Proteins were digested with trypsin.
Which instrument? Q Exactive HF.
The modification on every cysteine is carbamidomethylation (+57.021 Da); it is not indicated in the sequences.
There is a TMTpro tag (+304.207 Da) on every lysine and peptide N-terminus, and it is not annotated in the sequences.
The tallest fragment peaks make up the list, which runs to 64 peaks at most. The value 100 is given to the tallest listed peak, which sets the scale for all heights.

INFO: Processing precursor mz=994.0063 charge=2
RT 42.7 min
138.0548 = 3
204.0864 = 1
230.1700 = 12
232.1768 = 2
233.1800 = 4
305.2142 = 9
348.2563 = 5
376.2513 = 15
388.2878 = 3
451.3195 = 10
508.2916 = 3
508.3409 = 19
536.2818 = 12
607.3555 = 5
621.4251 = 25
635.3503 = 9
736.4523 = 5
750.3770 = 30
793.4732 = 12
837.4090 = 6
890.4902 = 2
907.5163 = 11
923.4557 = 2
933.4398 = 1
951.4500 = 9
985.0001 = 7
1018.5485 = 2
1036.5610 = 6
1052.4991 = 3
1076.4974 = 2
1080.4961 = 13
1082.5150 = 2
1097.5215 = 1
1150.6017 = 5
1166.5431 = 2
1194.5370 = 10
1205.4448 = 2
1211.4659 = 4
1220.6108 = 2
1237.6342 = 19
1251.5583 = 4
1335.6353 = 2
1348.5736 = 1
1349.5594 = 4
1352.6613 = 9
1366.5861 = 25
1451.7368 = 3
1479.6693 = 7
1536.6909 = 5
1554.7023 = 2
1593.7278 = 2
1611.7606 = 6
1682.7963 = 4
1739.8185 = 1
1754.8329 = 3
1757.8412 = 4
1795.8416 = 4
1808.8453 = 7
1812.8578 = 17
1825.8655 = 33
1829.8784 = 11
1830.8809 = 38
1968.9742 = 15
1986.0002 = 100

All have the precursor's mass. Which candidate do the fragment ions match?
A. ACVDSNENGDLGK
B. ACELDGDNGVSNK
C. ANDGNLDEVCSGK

Answer: A

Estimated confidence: 99%
Ion assignments: 451.3195 -> y1, 508.3409 -> y2, 621.4251 -> y3, 736.4523 -> y4, 793.4732 -> y5, 907.5163 -> y6, 1036.5610 -> y7, 1150.6017 -> y8, 1237.6342 -> y9, 1352.6613 -> y10, 1451.7368 -> y11, 1611.7606 -> y12, 376.2513 -> b1, 536.2818 -> b2, 635.3503 -> b3, 750.3770 -> b4, 837.4090 -> b5, 951.4500 -> b6, 1080.4961 -> b7, 1194.5370 -> b8, 1251.5583 -> b9, 1366.5861 -> b10, 1479.6693 -> b11, 1536.6909 -> b12, 890.4902 -> y6-NH3, 1018.5485 -> y7-H2O, 1220.6108 -> y9-NH3, 1335.6353 -> y10-NH3, 933.4398 -> b6-H2O, 1348.5736 -> b10-H2O, 1349.5594 -> b10-NH3, 348.2563 -> a1, 508.2916 -> a2, 607.3555 -> a3, 923.4557 -> a6, 1052.4991 -> a7, 1166.5431 -> a8, 985.0001 -> p-H2O++, 305.2142 -> intact tag